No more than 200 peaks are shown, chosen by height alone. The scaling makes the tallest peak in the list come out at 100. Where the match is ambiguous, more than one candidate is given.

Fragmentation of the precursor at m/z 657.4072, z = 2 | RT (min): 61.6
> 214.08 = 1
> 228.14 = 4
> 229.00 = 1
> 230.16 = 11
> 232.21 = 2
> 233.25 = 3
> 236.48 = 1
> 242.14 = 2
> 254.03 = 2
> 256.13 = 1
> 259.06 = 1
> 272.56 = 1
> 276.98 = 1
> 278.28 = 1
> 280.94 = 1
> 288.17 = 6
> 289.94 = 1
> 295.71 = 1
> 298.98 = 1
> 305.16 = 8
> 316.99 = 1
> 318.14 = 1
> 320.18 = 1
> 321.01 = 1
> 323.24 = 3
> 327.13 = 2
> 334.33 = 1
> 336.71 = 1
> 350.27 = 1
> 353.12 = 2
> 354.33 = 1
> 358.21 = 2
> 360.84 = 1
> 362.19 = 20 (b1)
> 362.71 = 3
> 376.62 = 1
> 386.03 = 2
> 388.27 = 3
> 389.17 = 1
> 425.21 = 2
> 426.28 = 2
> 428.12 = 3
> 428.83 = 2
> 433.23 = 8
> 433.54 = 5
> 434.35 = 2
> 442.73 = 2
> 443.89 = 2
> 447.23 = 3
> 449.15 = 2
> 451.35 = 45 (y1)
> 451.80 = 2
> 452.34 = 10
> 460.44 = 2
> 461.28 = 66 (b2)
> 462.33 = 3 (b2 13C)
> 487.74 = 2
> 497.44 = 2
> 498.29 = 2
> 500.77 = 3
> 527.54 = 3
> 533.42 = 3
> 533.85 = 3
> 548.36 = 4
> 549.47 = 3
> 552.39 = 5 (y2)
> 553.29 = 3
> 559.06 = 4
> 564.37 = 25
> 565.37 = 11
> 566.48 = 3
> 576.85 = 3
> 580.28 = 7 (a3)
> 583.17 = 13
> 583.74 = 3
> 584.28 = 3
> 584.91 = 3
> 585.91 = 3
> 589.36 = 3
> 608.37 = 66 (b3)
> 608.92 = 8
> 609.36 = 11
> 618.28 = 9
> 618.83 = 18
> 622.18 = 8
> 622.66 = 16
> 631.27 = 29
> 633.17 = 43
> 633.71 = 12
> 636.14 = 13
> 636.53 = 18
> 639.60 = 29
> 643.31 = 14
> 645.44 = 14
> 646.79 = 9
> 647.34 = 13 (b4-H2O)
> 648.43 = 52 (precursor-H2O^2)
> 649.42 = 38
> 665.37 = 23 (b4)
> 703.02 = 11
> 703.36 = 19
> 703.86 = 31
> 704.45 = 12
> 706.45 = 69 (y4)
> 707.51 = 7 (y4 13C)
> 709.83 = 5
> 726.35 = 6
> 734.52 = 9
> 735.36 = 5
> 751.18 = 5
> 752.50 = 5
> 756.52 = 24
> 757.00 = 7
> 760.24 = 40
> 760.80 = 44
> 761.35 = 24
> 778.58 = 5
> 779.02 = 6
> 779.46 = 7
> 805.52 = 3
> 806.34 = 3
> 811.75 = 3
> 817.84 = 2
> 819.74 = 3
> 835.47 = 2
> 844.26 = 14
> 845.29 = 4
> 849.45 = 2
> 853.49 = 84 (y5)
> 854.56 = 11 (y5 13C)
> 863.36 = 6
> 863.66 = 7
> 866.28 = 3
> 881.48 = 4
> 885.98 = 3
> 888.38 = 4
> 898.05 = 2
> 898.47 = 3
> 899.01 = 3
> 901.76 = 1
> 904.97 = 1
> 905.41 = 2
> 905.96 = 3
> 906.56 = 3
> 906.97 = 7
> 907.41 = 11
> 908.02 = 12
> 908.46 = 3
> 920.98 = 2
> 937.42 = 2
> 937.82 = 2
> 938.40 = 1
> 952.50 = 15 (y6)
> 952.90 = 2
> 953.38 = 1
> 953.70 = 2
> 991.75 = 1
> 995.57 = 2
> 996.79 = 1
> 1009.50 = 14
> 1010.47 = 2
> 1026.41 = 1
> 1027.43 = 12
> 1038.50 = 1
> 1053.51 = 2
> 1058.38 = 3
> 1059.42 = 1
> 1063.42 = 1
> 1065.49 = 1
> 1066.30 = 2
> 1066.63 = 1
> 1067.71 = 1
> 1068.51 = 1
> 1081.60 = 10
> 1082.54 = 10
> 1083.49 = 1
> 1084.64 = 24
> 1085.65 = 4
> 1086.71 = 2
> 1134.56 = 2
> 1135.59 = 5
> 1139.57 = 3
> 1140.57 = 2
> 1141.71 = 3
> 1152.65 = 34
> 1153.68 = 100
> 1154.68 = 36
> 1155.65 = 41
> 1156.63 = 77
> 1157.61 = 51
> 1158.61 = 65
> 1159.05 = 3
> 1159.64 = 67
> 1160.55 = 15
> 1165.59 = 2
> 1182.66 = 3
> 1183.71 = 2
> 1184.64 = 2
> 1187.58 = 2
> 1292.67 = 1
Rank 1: (tmtpro)-GVFGPTK(tmtpro) (high, 99%)
PTMs: a TMTpro tag on the N-terminus and a TMTpro tag on K7
Error: -0.1 ppm
Matched intensity: 24%
Cleavages seen: 6 of 6
Species: Streptomyces formicae
Neutral mass: 1312.800 Da
Residues the ladder does not order: none

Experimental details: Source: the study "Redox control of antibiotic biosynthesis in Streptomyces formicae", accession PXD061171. Source species: Streptomyces formicae. Conditions of this sample: material: whole-cell biomass; medium: SFM agar; time: 5 days growth. The enzyme used for digestion was trypsin. Instrument and fragmentation method: Orbitrap Eclipse, CID. MS2 resolution: low (0.5 m/z tolerance).